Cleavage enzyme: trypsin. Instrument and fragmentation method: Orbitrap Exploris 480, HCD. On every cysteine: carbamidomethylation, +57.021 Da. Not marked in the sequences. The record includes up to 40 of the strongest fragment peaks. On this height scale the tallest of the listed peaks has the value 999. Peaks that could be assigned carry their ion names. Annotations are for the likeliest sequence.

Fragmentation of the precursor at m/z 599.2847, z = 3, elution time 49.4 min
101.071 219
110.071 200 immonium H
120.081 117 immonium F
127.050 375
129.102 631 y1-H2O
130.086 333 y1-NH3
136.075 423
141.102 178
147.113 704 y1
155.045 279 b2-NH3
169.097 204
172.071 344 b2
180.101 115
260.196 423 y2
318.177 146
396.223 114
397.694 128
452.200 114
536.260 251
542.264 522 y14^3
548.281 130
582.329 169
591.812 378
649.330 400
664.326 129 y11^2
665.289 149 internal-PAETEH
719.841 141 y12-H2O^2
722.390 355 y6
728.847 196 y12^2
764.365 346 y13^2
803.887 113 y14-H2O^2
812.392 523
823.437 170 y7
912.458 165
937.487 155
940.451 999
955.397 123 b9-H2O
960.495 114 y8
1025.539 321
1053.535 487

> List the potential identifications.
GNPAETEHHTPMSFLK
ID confidence: 0.99
Could also be: none close